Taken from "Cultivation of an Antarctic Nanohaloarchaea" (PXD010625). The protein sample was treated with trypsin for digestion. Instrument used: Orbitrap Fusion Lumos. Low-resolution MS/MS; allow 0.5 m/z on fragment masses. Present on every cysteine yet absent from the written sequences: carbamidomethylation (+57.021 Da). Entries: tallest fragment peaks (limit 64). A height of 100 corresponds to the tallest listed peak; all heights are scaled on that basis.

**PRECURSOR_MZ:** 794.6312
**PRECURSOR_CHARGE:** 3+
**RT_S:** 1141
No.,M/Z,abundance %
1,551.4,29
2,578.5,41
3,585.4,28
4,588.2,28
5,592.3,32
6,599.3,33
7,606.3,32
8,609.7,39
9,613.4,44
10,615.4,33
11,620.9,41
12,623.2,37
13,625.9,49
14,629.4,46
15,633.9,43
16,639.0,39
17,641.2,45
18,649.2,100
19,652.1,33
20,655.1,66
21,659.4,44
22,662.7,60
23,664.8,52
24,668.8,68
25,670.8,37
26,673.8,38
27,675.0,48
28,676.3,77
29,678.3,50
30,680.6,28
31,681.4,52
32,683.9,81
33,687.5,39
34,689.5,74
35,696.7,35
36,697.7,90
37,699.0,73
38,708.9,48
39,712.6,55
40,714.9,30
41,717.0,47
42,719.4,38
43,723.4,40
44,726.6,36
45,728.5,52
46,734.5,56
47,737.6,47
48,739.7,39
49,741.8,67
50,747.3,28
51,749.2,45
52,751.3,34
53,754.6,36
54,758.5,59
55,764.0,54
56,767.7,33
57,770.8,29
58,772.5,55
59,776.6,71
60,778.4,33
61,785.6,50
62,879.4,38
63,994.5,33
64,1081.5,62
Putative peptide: GGSHSGEDDGSDAESDTEGSGESGR
Est. probability: 90%
Alternative assignments: none found
Monoisotopic mass: 2380.8759 Da
Bond coverage: 9 of 24
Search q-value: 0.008
Order not fixed by the main ion series: G1-D9, G10-S11, A13-E14, S20-R25
Ion assignments: y7 (649.2), y14++ (699.0), y11 (1081.5), y13++ (641.2), y9 (879.4), y10 (994.5), y8 (778.4), y6 (592.3), y16++ (770.8), b12++ (551.4)